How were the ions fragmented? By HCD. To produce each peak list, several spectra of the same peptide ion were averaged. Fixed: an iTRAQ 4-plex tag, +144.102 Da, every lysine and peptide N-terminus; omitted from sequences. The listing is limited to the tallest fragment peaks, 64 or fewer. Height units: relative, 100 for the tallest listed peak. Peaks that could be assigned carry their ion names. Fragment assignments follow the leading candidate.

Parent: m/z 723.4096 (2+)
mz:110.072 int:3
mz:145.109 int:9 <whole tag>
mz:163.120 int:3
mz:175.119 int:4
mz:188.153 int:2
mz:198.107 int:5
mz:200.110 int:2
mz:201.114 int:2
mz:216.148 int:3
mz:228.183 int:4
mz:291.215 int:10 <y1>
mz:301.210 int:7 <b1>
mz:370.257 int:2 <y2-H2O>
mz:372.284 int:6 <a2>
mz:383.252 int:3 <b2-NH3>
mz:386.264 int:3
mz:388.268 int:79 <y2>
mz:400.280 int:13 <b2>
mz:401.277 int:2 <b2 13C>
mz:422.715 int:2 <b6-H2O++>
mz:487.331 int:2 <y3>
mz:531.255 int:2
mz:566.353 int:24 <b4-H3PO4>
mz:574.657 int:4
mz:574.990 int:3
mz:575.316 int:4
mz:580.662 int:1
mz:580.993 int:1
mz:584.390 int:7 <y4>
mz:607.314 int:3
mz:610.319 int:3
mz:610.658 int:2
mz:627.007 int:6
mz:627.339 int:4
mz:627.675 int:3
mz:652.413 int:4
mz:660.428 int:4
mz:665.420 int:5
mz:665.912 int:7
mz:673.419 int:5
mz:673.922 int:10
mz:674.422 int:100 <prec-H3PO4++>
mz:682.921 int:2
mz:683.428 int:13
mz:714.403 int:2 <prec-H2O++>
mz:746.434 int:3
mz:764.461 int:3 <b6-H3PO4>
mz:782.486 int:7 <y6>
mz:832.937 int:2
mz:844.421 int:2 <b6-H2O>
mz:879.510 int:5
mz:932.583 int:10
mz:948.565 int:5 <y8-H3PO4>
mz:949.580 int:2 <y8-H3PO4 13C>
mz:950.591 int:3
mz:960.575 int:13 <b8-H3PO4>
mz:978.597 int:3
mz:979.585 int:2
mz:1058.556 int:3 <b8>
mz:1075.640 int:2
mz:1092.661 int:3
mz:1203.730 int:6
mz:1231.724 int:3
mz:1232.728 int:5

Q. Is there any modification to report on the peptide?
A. The answer is yes: phosphorylation on S4.

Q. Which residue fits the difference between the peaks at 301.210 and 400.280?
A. A difference of 99.070 is observed; it matches valine (V), residue mass 99.068.

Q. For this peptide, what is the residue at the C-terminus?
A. K, lysine.

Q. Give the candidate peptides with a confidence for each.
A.
1. RVPS[Phospho]PTPVPK | confident

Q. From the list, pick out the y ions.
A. y1, y2, y3, y4 and y6.

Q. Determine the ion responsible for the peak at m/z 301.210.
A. The ion observed at m/z 301.210 is b1. It represents the first residue (R), charge 1+.

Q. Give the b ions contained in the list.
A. b1, b2 and b8.